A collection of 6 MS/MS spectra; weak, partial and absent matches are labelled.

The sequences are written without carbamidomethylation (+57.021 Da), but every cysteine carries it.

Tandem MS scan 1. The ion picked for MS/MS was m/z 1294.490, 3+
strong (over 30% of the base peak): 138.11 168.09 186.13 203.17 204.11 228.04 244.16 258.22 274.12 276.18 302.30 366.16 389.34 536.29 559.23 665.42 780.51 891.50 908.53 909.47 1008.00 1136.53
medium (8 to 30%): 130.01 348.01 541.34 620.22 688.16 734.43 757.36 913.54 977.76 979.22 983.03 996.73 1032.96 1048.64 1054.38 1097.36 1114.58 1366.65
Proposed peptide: no confident match

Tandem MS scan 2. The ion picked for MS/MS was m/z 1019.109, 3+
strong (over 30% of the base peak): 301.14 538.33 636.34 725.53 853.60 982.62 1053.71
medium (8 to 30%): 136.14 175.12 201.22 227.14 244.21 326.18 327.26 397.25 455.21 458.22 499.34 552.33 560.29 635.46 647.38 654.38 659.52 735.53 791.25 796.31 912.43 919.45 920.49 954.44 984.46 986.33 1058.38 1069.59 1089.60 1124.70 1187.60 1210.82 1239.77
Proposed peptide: TGS(ph)VQT(ph)PPDLESSEEVDAAEGAPEVVGPK
How sure: uncertain, 50%
Other possibilities: T(ph)GSVQT(ph)PPDLESSEEVDAAEGAPEVVGPK - outside chance, 35%
These differ only in where the modification sits.
Protein: Protein ITPRID2 (ITPRID2, P28290)
Fragment annotation for the leading candidate: y2-NH3 at 227.14, y2 at 244.21, y3 at 301.14, b3 at 326.18, b4-H3PO4 at 327.26, a4 at 397.25, y5 at 499.34, b6-H3PO4 at 636.34, y7 at 725.53, y9 at 853.60, y10 at 982.62, y11 at 1053.71, y12 at 1124.70, b11-H3PO4 at 1187.60, y13 at 1239.77

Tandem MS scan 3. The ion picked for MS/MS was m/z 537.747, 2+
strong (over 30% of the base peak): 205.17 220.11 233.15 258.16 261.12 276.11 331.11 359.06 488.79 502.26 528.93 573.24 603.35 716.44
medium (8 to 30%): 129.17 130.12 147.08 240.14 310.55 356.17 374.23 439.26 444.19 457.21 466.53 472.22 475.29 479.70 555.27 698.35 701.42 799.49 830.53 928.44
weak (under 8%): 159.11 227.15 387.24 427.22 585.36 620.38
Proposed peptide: IFT(ph)TGDVNK
How sure: uncertain, 50%
Other possibilities: IFTT(ph)GDVNK - uncertain, 50%
These differ only in where the modification sits.
Protein: Mitochondrial adenyl nucleotide antiporter SLC25A24 (SLC25A24, Q6NUK1)
Fragment annotation for the leading candidate: y1-H2O at 129.17, y1 at 147.08, a2 at 233.15, y2 or b2 at 261.12, y4-H2O at 457.21, y8-H2O^2 at 472.22, y4 at 475.29, prec-H3PO4^2 at 488.79, b5-H3PO4 at 502.26, prec-H2O^2 at 528.93, y7-H3PO4 or b7-H3PO4 at 716.44, b8-H3PO4 at 830.53, b8 at 928.44

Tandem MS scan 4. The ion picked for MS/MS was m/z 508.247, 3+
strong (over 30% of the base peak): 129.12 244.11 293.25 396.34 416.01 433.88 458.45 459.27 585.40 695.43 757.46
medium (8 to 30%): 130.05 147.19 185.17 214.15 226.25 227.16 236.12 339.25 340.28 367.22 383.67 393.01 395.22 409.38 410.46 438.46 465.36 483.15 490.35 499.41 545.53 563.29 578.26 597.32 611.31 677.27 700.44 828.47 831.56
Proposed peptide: RGS(ph)LSNAGDPEIVK
How sure: probable, 95%
Chemical formula: C60H104N19O25P | Protein: Nardilysin (NRDC, O43847)
Fragment annotation: a1 or y1-H2O at 129.12, y1 at 147.19, b2 at 214.15, y5^2 at 293.25, b7^2 at 383.67, b4-H3PO4 at 396.34, b5-H2O at 563.29, y5 at 585.40, b6-H3PO4 at 597.32, b6-H2O at 677.27, b6 at 695.43, y6 at 700.44, y7 at 757.46, y8 at 828.47

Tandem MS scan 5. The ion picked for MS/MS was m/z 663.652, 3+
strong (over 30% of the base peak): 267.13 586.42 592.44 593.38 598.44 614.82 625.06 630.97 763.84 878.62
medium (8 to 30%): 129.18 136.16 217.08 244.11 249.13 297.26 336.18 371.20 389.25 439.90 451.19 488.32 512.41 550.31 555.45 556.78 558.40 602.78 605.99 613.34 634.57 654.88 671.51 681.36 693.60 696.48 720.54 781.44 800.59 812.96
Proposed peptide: unknown

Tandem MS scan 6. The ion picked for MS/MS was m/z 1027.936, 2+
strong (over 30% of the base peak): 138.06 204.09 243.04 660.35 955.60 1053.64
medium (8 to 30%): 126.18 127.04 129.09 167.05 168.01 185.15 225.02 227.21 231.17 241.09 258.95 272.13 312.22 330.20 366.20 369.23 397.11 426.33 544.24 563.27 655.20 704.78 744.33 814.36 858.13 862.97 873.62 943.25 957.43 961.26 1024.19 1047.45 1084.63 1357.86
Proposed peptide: EEALDDAEEPES(ph)PPPPPR
How sure: secure, 99%
Chemical formula: C84H128N21O37P | Protein: Arginine-glutamic acid dipeptide repeats protein (RERE, Q9P2R6)
Fragment annotation: a2 at 231.17, b2-H2O at 241.09, b2 at 258.95, y2 at 272.13, b3-H2O at 312.22, b3 at 330.20, y3 at 369.23, y5 at 563.27, b6-H2O at 655.20, y6 at 660.35, b7 at 744.33, y15-H3PO4^2 at 814.36, y9-H3PO4 at 955.60, y9 at 1053.64, y10-H3PO4 at 1084.63

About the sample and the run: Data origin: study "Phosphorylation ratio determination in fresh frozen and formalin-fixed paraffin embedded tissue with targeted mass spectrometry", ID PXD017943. Sample: Homo sapiens. Measured on Orbitrap Fusion Lumos. Fragment masses are of low resolution, good to about 0.5 m/z.